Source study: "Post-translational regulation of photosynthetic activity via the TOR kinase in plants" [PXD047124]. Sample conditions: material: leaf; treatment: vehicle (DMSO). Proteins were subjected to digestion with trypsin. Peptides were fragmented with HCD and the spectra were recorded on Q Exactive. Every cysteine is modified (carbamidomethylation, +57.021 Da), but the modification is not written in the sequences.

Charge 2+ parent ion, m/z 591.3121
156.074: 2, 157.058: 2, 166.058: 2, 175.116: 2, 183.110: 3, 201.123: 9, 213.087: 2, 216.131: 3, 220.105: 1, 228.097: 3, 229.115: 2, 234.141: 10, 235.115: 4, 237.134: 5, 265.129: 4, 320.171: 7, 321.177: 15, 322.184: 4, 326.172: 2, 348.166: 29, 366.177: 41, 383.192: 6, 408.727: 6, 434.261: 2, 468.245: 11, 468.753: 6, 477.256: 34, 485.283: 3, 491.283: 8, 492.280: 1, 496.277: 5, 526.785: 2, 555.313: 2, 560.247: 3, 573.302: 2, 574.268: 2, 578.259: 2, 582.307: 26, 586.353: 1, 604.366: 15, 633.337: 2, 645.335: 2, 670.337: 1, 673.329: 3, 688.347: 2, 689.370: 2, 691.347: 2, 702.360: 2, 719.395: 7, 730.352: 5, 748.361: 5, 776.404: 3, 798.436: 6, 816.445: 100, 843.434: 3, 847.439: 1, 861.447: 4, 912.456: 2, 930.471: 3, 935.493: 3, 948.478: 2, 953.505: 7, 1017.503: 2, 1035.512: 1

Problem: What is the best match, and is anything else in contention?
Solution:
#1 Q(+0.98)VHPDIGISSK, confident

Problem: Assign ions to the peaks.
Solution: 201.123: a2 | 213.087: internal PD | 229.115: b2 | 237.134: internal VH | 321.177: y3 | 326.172: internal PDI | 348.166: b3-H2O | 366.177: b3 | 383.192: internal PDIG | 408.727: y8^2+ | 434.261: y4 | 477.256: y9^2+ | 491.283: y5 | 496.277: internal PDIGI | 526.785: y10^2+ | 560.247: b5-H2O | 578.259: b5 | 582.307: prec-H2O^2+ | 586.353: y6-H2O | 604.366: y6 | 673.329: b6-H2O | 691.347: b6 | 702.360: y7-NH3 | 719.395: y7 | 730.352: b7-H2O | 748.361: b7 | 798.436: y8-H2O | 816.445: y8 | 843.434: b8-H2O | 861.447: b8 | 930.471: b9-H2O | 935.493: y9-H2O | 948.478: b9 | 953.505: y9 | 1017.503: b10-H2O | 1035.512: b10

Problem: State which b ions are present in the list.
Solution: b2, b3, b5, b6, b7, b8, b9 and b10.

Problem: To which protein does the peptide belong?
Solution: Histone H2B (LOC104245889, A0A1U7Y9V8, Nicotiana sylvestris), residues 71 to 81 (not unique: other genes encoding it, 22).

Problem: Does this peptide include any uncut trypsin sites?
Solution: No missed cleavages.